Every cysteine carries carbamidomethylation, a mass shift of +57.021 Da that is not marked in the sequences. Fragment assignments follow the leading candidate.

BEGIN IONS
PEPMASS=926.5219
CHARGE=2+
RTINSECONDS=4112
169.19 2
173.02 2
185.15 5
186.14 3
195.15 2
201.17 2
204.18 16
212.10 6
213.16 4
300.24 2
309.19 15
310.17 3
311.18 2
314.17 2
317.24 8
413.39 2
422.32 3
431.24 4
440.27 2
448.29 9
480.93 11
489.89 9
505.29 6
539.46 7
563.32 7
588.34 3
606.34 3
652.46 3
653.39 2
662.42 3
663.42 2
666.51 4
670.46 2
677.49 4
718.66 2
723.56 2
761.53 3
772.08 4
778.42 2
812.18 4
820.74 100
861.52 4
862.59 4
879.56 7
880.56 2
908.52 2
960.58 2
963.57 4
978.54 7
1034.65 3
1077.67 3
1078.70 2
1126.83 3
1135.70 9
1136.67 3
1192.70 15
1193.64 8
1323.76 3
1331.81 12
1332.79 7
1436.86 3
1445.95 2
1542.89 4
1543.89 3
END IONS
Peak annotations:
y2 +GK: 204.18
y3 +L: 317.24
y4 +M: 448.29
y5 +D: 563.32
y6 +V: 662.42
y7 +V: 761.53
y9 +TT: 963.57
y10 +A: 1034.65
y11 +T: 1135.70
y13 +PV: 1331.81
y13++: 666.51
y15 +PN: 1542.89
y15++: 772.08
y16++ +P: 820.74
y3-NH3: 300.24
y4-NH3: 431.24
b2-H2O: 195.15
a2: 185.15
y6 M+1: 663.42
y11 M+1: 1136.67
y13 M+1: 1332.79
y15 M+1: 1543.89
Likeliest peptide: LVPPNPVTATTVVDMLGK - confident
PTMs: none
Theoretical neutral mass: 1851.0176 Da
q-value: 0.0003
Protein: Pentacotripeptide-repeat region of PRORP domain-containing protein (Tb09.211.3720, Q38DD7)
Observed mass: 1851.029 Da
Order taken from the database: L1-V2, P4-N5, P6-V7, G17-K18

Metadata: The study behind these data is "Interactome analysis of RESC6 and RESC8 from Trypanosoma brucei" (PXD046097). Taxonomy: Trypanosoma brucei. Cleaved with trypsin. Mass spectrometer: Orbitrap Fusion Lumos. Fragmentation method: HCD. The fragment scans are low resolution (about ±0.5 m/z).